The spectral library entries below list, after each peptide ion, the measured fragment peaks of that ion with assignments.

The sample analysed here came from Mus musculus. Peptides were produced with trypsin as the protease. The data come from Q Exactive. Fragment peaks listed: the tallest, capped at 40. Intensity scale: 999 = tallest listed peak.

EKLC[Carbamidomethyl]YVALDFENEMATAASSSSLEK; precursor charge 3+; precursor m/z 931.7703
136.076 = 153 <imm. Y>; 193.097 = 224
226.082 = 184 <internal EN-18>; 235.108 = 157 <internal DF-28>
240.134 = 180 <b2-18>; 244.093 = 289 <internal EN>
258.145 = 184 <b2>; 263.103 = 134 <internal DF>
306.181 = 456; 334.177 = 86 <internal YVA>
389.239 = 125 <y3>; 391.197 = 263
476.271 = 249 <y4>; 563.304 = 215 <y5>
607.292 = 82; 618.351 = 113
635.231 = 81; 650.336 = 369 <y6>
737.366 = 612 <y7>; 775.380 = 166 <b6-18>
793.384 = 126 <b6>; 797.863 = 139 <b13-17^2>
806.872 = 145; 808.405 = 999 <y8>
846.420 = 145 <b7-18>; 864.429 = 158 <b7>
879.443 = 760 <y9>; 959.504 = 128 <b8-18>
962.477 = 125 <y10-18>; 977.516 = 165 <b8>
980.489 = 968 <y10>; 1033.515 = 147 <y11-18>
1051.528 = 836 <y11>; 1092.544 = 199 <b9>
1164.552 = 105 <y12-18>; 1182.571 = 506 <y12>
1259.647 = 145; 1360.695 = 160
1473.790 = 100; 1530.802 = 251
Certainty: confident, 99%